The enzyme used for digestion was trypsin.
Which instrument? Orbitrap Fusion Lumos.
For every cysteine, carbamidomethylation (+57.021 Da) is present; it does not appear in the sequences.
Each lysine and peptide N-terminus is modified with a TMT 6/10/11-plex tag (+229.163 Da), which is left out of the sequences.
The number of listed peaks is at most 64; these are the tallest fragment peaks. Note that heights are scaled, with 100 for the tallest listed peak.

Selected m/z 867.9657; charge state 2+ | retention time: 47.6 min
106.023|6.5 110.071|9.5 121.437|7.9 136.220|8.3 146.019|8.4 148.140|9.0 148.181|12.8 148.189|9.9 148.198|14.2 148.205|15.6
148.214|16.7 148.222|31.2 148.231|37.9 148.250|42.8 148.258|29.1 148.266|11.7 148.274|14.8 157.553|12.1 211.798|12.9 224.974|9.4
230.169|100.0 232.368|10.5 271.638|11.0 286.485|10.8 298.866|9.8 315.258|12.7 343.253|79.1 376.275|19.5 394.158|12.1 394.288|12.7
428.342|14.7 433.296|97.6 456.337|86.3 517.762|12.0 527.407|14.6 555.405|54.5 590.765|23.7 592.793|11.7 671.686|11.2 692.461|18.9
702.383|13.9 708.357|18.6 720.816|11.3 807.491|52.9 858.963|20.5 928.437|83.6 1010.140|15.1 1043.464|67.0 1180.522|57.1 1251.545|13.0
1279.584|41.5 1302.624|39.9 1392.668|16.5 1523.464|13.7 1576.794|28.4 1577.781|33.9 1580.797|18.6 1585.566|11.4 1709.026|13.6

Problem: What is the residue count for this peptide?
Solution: 11 residues long.

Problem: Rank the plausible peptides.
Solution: LIVHN[+0.9840]GYCDGK
ID confidence: 99%

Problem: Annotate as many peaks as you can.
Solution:
  110.071 H immonium
  230.169 cleaved tag
  315.258 a(1)
  343.253 b(1)
  376.275 y(1)
  428.342 a(2)
  433.296 y(2)
  456.337 b(2)
  527.407 a(3)
  555.405 b(3)
  590.765 y(8)^2
  692.461 b(4)
  708.357 y(4)
  807.491 b(5)
  858.963 precursor-H2O^2
  928.437 y(6)
  1043.464 y(7)
  1180.522 y(8)
  1279.584 y(9)
  1302.624 b(9)
  1392.668 y(10)

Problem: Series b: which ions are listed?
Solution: b1, b2, b3, b4, b5 and b9.

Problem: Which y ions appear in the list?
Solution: y1, y2, y4, y6, y7, y8, y9 and y10.